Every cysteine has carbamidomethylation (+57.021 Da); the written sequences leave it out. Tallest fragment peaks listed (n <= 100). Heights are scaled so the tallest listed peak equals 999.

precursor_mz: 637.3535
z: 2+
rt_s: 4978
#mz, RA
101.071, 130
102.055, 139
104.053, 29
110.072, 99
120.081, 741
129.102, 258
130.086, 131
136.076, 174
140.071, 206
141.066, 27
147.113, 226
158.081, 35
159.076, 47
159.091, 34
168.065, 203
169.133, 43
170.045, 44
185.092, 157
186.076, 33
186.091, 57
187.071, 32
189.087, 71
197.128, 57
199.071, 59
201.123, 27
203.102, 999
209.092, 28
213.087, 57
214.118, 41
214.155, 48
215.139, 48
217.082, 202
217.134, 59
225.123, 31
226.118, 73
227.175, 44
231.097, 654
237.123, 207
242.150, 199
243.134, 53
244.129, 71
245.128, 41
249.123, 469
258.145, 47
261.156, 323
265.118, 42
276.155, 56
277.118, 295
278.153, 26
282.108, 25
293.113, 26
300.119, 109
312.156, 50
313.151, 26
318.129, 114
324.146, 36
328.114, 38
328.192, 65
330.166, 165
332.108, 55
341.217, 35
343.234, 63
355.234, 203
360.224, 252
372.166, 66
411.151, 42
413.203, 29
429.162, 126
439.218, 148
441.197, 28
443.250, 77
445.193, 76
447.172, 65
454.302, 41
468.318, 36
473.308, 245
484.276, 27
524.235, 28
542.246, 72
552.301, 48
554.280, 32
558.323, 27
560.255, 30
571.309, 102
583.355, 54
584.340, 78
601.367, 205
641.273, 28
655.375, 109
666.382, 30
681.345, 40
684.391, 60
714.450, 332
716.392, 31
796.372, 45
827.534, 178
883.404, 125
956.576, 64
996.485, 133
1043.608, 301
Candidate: TESELLQIVNK
How sure: 0.99
Modified residues: none | Elemental formula: C55H96N14O20 | Calculated mass: 1272.6925 Da | Precursor error: -0.1 ppm | Intensity explained: 50% | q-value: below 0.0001 | Taxon: Dicentrarchus labrax | Order not fixed by the main ion series: T1-E2
Labelled peaks:
  147.113 y1 +K
  261.156 y2 +N
  360.224 y3 +V
  473.308 y4 +I
  601.367 y5 +Q
  714.450 y6 +L
  827.534 y7 +L
  956.576 y8 +E
  1043.608 y9 +S
  231.097 b2 +TE
  318.129 b3 +S
  447.172 b4 +E
  560.255 b5 +L
  129.102 y1-H2O
  130.086 y1-NH3
  244.129 y2-NH3
  584.340 y5-NH3
  213.087 b2-H2O
  300.119 b3-H2O
  429.162 b4-H2O
  542.246 b5-H2O
  203.102 a2
  312.156 int SEL-H2O
  330.166 int SEL
  341.217 int QIV
  355.234 int LLQ
  443.250 int SELL
  454.302 int LQIV
  468.318 int LLQI
  484.276 int ELLQ
  101.071 imm Q
  102.055 imm E

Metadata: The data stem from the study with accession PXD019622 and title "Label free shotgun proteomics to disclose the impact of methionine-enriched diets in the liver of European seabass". Organism: Dicentrarchus labrax. Experimental condition: material: liver; time: 85 days of feeding. Proteins were proteolysed with trypsin. What were the spectra measured on? Q Exactive.